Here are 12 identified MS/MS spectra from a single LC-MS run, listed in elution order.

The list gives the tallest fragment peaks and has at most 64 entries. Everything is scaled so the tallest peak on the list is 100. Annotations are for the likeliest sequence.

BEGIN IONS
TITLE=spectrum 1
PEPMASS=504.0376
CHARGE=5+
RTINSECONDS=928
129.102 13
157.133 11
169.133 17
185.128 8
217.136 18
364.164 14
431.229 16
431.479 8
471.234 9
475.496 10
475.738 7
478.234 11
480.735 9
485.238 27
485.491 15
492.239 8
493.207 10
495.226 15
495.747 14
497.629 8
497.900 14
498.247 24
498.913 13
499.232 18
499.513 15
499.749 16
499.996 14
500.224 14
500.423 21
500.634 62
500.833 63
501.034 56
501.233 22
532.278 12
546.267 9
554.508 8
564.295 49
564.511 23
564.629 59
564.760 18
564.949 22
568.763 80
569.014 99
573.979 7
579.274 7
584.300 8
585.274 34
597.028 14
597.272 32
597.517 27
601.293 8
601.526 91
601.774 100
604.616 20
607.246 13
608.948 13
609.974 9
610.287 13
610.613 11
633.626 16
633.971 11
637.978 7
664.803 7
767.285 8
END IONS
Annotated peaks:
ion	m/z
y3	364.16
y4	493.21
y5	607.25
y6	767.29
b14+++	546.27
y1-H2O	129.10
a2	217.14
precursor-NH3^5	500.63
precursor-NH3^5 iso1	500.83
precursor-NH3^5 iso2	501.03
precursor-NH3^5 iso3	501.23
Match: LMGHQRTHTGEKPYIC(cam)NEC(cam)GK (prob. 0.90)
Calculated monoisotopic mass: 2515.1519 Da
Explained intensity: 20%
Order taken from the database: L1-Y14, C19-K21

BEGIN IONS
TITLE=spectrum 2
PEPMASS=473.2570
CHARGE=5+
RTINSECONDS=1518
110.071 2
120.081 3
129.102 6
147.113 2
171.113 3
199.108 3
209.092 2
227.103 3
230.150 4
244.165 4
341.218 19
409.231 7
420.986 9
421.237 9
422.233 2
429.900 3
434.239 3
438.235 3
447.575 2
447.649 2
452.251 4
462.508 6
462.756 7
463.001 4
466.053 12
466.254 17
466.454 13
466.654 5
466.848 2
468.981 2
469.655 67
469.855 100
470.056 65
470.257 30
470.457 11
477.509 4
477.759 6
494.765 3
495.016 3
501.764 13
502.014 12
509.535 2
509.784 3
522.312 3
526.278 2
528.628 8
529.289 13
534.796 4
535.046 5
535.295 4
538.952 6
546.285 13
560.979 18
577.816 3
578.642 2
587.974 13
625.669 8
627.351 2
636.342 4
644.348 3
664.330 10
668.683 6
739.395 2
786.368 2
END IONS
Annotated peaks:
ion	m/z
y1	147.11
y2	244.17
y3	341.22
y3++	171.11
y4	470.26
y7++	434.24
y9++	546.29
y11++	644.35
y11+++	429.90
y14+++	528.63
y15+++	560.98
b2	227.10
b20+++	739.40
y1-H2O	129.10
y4-H2O	452.25
b2-H2O	209.09
b4-H2O	438.24
b6-H2O	664.33
b10-H2O++	529.29
b11-H2O++	577.82
b12-H2O++	627.35
a2	199.11
precursor-H2O^5	469.66
precursor-NH3^5	469.86
internal TK	230.15
imm H	110.07
imm F	120.08
precursor-NH3^5 iso1	470.06
Match: EPTKPEPPKAPVSHHFLEPPK (prob. 0.99)
Calculated monoisotopic mass: 2361.2481 Da
Explained intensity: 65%
Order taken from the database: E1-P2, T3-E6, P8-A10, P11-V12, S13-H14, H15-L17

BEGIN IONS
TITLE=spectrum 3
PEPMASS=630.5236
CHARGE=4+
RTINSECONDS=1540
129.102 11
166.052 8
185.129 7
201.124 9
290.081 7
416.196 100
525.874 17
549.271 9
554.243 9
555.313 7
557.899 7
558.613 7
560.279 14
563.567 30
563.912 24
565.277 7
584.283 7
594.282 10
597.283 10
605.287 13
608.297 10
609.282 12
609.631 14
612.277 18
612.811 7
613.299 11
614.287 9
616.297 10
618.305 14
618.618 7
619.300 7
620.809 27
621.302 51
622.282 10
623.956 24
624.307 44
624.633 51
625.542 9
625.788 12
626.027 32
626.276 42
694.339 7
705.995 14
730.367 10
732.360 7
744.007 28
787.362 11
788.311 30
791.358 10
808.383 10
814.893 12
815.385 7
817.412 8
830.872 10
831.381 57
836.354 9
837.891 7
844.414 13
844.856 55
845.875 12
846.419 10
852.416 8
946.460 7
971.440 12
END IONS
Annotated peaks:
ion	m/z
y5	605.29
y7	831.38
y7++	416.20
y15+++	609.63
y16++	971.44
y18+++	706.00
y19+++	744.01
b2	290.08
b13++	788.31
b13+++	525.87
b14++	844.86
b14+++	563.57
y10-NH3++	597.28
b14-NH3++	836.35
precursor-H2O++++	626.03
precursor-NH3++++	626.28
internal SL	201.12
Match: C(cam)ENSSDC(cam)SLQKHEIPEDISDR (prob. 0.90)
Calculated monoisotopic mass: 2518.0700 Da
Explained intensity: 44%
Order taken from the database: C1-E2, C7-E13, P15-E16, D17-R21

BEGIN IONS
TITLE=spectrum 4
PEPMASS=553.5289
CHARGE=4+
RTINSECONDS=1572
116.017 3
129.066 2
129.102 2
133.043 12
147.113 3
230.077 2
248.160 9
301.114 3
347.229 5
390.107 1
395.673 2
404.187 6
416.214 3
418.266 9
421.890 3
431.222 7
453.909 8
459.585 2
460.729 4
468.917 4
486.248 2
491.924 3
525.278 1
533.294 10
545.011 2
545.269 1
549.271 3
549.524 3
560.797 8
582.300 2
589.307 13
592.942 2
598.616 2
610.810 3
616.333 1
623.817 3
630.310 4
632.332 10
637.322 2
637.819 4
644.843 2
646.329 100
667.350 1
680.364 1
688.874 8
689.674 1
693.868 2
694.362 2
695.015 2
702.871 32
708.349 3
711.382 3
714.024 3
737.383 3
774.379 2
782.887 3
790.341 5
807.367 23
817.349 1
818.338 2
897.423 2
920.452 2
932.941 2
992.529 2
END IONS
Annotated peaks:
ion	m/z
y1	147.11
y2	248.16
y3	347.23
y4	418.27
y5	533.29
y7	807.37
y7++	404.19
y8	920.45
y8++	460.73
y19+++	695.02
y20+++	714.02
b2	129.07
b10	992.53
b11++	560.80
b12++	589.31
b13++	646.33
b13+++	431.22
b14++	702.87
b14+++	468.92
b15++	782.89
b17++	897.42
b17+++	598.62
b18++	932.94
y1-H2O	129.10
y6-NH3	630.31
y7-NH3	790.34
y7-NH3++	395.67
b13-H2O++	637.32
b13-NH3++	637.82
b14-H2O++	693.87
b14-NH3++	694.36
b15-NH3++	774.38
precursor-NH3++++	549.27
internal ND	230.08
internal NDA	301.11
internal C(cam)ND	390.11
imm C(cam)	133.04
precursor-NH3++++ iso1	549.52
Match: AGADTHGRLLQGNIC(cam)NDAVTK (prob. 0.99)
Calculated monoisotopic mass: 2210.0862 Da
Explained intensity: 80%
Order taken from the database: A3-L10

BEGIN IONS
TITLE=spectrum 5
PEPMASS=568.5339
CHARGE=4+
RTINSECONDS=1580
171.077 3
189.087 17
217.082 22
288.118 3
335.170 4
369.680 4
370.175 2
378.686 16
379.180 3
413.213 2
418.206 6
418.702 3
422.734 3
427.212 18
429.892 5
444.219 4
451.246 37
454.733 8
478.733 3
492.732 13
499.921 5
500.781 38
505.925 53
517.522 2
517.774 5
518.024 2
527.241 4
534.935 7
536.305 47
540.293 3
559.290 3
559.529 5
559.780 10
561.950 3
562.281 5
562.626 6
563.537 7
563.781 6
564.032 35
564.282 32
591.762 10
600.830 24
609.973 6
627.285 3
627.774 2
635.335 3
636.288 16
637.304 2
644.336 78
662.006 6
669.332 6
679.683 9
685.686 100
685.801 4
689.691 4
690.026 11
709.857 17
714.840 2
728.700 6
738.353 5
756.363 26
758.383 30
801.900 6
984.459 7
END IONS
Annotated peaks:
ion	m/z
y7++	422.73
y8++	451.25
y9++	500.78
y10++	536.31
y12++	644.34
y12+++	429.89
y13++	709.86
y14++	758.38
y14+++	505.93
y15++	801.90
y15+++	534.94
y17+++	609.97
y18+++	662.01
y19+++	685.69
y20+++	728.70
b2	217.08
b3	288.12
b4	444.22
b6	669.33
b6++	335.17
b7	756.36
b7++	378.69
b8++	427.21
b9	984.46
b9++	492.73
b12++	636.29
y12-H2O++	635.34
b7-H2O	738.35
b7-H2O++	369.68
b7-NH3++	370.18
b8-H2O++	418.21
b8-NH3++	418.70
b10-H2O++	527.24
b11-H2O++	591.76
b12-H2O++	627.29
b12-NH3++	627.77
a2	189.09
precursor-H2O++++	564.03
precursor-NH3++++	564.28
Match: SEARPQSPMSEAVGSPSERLR (prob. 0.99)
Calculated monoisotopic mass: 2270.1073 Da
Explained intensity: 84%
Order taken from the database: P5-Q6, S10-E11, S15-R21

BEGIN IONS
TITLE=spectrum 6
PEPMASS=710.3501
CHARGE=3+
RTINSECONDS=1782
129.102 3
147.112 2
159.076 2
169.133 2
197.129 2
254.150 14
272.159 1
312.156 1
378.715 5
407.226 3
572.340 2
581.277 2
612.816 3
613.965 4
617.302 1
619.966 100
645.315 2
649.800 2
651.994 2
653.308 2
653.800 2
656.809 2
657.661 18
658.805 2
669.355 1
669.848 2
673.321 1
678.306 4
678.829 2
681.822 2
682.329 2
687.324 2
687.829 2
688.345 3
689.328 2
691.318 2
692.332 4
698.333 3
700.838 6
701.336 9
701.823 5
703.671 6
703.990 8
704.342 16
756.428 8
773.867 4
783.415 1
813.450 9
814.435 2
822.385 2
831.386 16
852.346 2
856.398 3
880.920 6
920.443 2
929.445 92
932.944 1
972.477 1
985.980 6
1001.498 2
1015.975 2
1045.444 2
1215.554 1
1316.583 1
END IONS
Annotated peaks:
ion	m/z
y1	147.11
y6	572.34
y8	756.43
y8++	378.72
y9	813.45
y9++	407.23
y11	1001.50
y12++	581.28
y13++	645.32
y15++	773.87
y16++	831.39
y17++	880.92
y18++	929.45
y18+++	619.97
y19++	985.98
y19+++	657.66
b2	159.08
b3	272.16
b12	1316.58
b12++	658.81
b13++	687.32
b17++	856.40
y1-H2O	129.10
y14-H2O++	700.84
y14-NH3++	701.34
y18-H2O++	920.44
b3-H2O	254.15
b8-H2O	822.39
b12-H2O++	649.80
b13-H2O++	678.31
precursor-H2O+++	704.34
internal PV-CO	169.13
internal PV	197.13
internal PVD	312.16
b13++ iso1	687.83
Match: GTLPVDQEKC(cam)GMGPSGPSALK (prob. 0.99)
Calculated monoisotopic mass: 2128.0293 Da
Explained intensity: 83%
Order taken from the database: G1-T2, Q7-E8, G11-M12, P14-S15, G16-P17, S18-L20

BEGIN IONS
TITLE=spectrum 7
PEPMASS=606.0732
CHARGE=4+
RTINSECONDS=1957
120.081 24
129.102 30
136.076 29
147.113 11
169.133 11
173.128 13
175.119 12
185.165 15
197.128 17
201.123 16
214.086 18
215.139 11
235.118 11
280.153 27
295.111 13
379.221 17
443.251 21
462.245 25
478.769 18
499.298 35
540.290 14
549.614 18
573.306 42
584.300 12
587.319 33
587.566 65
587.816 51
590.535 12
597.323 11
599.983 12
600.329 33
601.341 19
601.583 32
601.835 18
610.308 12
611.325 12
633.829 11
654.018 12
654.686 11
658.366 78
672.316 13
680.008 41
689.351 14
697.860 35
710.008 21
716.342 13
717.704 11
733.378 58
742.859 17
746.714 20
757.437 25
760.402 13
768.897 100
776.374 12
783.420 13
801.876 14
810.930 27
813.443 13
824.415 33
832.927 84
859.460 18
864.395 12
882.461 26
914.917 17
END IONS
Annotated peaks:
ion	m/z
y1	175.12
y4	540.29
y5	611.33
y10++	633.83
y11++	697.86
y12++	733.38
y13++	768.90
y14++	832.93
y15++	882.46
y17+++	654.02
b2	235.12
b4	462.25
b5++	280.15
b6	658.37
b7	757.44
b7++	379.22
b8++	443.25
b9++	478.77
y11-NH3++	689.35
y14-NH3++	824.42
internal PV-CO	169.13
internal PV	197.13
Match: PHNLPVVQAAQQRELEAVEHR (prob. 0.99)
Calculated monoisotopic mass: 2420.2673 Da
Explained intensity: 43%
Order taken from the database: P1-H2, N3-L4, Q12-E16, V18-H20

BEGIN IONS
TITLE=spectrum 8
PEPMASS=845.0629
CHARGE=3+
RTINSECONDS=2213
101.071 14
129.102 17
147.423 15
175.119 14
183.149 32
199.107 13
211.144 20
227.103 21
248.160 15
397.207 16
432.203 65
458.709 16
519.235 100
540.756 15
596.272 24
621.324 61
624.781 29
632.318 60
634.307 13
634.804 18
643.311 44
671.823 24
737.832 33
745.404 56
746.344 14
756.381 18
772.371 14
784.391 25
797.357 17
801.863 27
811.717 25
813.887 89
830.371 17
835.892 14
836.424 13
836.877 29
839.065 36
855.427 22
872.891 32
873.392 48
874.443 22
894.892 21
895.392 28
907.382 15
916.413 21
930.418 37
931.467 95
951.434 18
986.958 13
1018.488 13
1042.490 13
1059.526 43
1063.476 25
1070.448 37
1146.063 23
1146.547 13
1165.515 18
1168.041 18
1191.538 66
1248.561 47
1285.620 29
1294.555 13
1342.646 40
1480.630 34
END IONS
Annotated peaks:
ion	m/z
y1	175.12
y3	432.20
y4	519.24
y5	632.32
y6	745.40
y7	874.44
y8	931.47
y9	1059.53
y11	1285.62
y11++	643.31
y12	1342.65
y12++	671.82
y19++	1168.04
b2	199.11
b6	756.38
b7	916.41
b7++	458.71
b8	1063.48
b9	1191.54
b9++	596.27
b10	1248.56
b10++	624.78
b12++	737.83
b13++	801.86
b14++	830.37
b15++	894.89
b16++	951.43
y9-NH3	1042.49
y11-H2O++	634.31
y11-NH3++	634.80
precursor-H2O+++	839.07
internal PE	227.10
imm Q	101.07
b15++ iso1	895.39
Match: TPQC(cam)RIC(cam)FQGPEQGELLSPC(cam)R (prob. 0.99)
Calculated monoisotopic mass: 2532.1672 Da
Explained intensity: 60%
Order taken from the database: T1-P2, Q3-I6, P11-E12, P19-C20

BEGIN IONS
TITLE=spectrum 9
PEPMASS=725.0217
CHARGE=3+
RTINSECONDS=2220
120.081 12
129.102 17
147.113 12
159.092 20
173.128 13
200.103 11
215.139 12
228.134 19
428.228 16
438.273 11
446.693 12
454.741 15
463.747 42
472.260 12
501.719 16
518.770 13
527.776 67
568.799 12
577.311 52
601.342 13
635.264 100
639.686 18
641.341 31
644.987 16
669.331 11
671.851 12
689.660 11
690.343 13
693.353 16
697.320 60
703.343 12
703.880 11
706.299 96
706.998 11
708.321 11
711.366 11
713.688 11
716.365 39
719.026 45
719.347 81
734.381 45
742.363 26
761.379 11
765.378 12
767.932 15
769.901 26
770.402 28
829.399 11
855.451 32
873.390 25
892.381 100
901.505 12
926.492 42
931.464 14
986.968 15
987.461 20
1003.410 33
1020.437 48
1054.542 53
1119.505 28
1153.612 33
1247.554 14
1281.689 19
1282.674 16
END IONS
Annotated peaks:
ion	m/z
y1	147.11
y7	635.26
y8	706.30
y9	892.38
y9++	446.69
y10	1020.44
y11	1119.51
y12	1247.55
b7	742.36
b8	855.45
b8++	428.23
b9	926.49
b9++	463.75
b10	1054.54
b10++	527.78
b11	1153.61
b11++	577.31
b12++	641.34
b13++	734.38
b14++	769.90
y1-H2O	129.10
y10-NH3	1003.41
y10-H2O++	501.72
b9-H2O++	454.74
b10-H2O++	518.77
b11-NH3++	568.80
b14-NH3++	761.38
precursor-NH3+++	719.35
internal AQ	200.10
internal QV	228.13
imm W	159.09
b14++ iso1	770.40
Match: RGPLGTC(cam)LAQVQWAGGGDSDK (prob. 0.90)
Calculated monoisotopic mass: 2172.0382 Da
Explained intensity: 68%
Order taken from the database: R1-C7, G15-D20

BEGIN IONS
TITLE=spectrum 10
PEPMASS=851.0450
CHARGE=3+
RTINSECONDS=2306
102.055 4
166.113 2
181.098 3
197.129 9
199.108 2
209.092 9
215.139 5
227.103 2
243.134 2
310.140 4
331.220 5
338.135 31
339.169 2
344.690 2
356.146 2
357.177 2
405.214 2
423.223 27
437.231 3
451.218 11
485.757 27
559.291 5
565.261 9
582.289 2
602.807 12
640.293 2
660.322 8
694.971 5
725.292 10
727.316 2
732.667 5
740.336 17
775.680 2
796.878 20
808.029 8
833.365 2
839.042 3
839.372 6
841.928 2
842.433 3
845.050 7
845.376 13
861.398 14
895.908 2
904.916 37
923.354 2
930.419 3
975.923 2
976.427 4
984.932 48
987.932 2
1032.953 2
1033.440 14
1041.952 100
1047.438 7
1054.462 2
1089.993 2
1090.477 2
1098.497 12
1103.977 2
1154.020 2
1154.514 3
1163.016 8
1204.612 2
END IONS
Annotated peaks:
ion	m/z
y2	331.22
y2++	166.11
y5++	344.69
y7++	437.23
y8++	485.76
y9++	559.29
y10	1204.61
y10++	602.81
y11++	660.32
y12++	740.34
y13++	796.88
y14++	861.40
y15++	904.92
y16++	984.93
y17++	1041.95
y18++	1098.50
y18+++	732.67
y19++	1163.02
y19+++	775.68
y20+++	808.03
b2	227.10
b3	356.15
y15-H2O++	895.91
y16-H2O++	975.92
y17-H2O++	1032.95
y17-NH3++	1033.44
y19-H2O++	1154.02
b2-H2O	209.09
b3-H2O	338.14
b4-H2O	451.22
b5-H2O	565.26
b6-H2O	725.29
a1	102.06
a2	199.11
precursor-NH3+++	845.38
internal EI-CO	215.14
internal EI	243.13
internal EIN	357.18
internal PGQELD	640.29
y16-H2O++ iso1	976.43
y19-H2O++ iso1	1154.51
Match: EPEINC(cam)SELC(cam)DSFPGQELDRR (prob. 0.99)
Calculated monoisotopic mass: 2550.1115 Da
Explained intensity: 82%
Order taken from the database: G15-Q16, E17-D19

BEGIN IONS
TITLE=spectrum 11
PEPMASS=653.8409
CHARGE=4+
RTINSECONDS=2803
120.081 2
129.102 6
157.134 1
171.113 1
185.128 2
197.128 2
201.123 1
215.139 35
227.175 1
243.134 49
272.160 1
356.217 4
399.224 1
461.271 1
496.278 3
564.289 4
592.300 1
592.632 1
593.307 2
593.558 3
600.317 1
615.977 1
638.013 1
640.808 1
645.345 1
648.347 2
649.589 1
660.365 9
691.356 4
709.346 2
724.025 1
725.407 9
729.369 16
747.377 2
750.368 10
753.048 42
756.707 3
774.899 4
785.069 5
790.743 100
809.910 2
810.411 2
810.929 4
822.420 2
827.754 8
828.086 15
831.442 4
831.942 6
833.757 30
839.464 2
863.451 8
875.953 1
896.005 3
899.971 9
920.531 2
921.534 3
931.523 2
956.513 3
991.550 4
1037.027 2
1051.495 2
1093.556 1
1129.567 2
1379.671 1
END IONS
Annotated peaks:
ion	m/z
y4	564.29
y5	750.37
y6	863.45
y7	991.55
y7++	496.28
y10++	660.37
y12++	774.90
y13++	831.44
y14++	899.97
y14+++	600.32
y15++	956.51
y15+++	638.01
y16+++	691.36
y17++	1093.56
y17+++	729.37
y18+++	753.05
y19+++	790.74
y19++++	593.31
y20+++	833.76
b2	243.13
b3	356.22
a2	215.14
precursor-NH3++++	649.59
internal IA-CO	157.13
internal IA	185.13
imm F	120.08
y19++++ iso1	593.56
y13++ iso1	831.94
Match: IEIANC(cam)LHLNDTQVKIWFQNR (prob. 0.99)
Calculated monoisotopic mass: 2611.3329 Da
Explained intensity: 79%
Order taken from the database: N10-D11, T12-V14, F18-R21

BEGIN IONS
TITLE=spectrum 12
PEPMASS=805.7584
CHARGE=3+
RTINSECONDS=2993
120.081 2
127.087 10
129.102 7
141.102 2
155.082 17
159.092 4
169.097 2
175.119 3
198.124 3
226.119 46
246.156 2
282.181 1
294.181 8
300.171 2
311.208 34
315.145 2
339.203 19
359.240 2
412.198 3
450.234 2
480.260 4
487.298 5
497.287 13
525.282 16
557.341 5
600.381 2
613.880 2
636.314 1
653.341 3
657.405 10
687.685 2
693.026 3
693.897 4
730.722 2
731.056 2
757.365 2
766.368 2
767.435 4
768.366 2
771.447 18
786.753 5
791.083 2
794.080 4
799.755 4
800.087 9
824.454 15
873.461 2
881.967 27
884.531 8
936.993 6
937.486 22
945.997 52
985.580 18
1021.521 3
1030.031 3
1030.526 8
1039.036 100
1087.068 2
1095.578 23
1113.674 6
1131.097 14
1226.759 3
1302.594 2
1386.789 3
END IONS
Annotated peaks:
ion	m/z
y1	175.12
y2	246.16
y3	359.24
y4	487.30
y5	600.38
y6	657.41
y7	771.45
y8	884.53
y9	985.58
y10	1113.67
y10++	557.34
y11	1226.76
y11++	613.88
y12	1386.79
y12++	693.90
y13++	767.44
y14++	824.45
y15++	881.97
y16++	946.00
y17++	1039.04
y18++	1095.58
y18+++	730.72
y19++	1131.10
y20+++	786.75
b2	155.08
b3	226.12
b4	339.20
b5	525.28
b6	653.34
b7	768.37
b11	1302.59
b13++	766.37
y15-NH3++	873.46
y16-H2O++	936.99
y16-NH3++	937.49
y17-H2O++	1030.03
y17-NH3++	1030.53
y18-NH3++	1087.07
b6-NH3	636.31
b13-H2O++	757.37
a2	127.09
a3	198.12
a4	311.21
a5	497.29
precursor-H2O+++	799.76
precursor-NH3+++	800.09
internal PA-CO	141.10
internal PA	169.10
internal PAL	282.18
internal LW	300.17
internal WQ	315.15
imm F	120.08
imm W	159.09
y18+++ iso1	731.06
Match: GPALWQDNFC(cam)LKTLNGIQLAR (prob. 0.99)
Calculated monoisotopic mass: 2414.2529 Da
Explained intensity: 94%
Order taken from the database: none

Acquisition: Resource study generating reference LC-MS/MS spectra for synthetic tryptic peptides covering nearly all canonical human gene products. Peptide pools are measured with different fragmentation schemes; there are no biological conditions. Conditions of this sample: run type: standard. For these spectra the fragmentation method was HCD. No biological sample was used; the peptides were synthesised.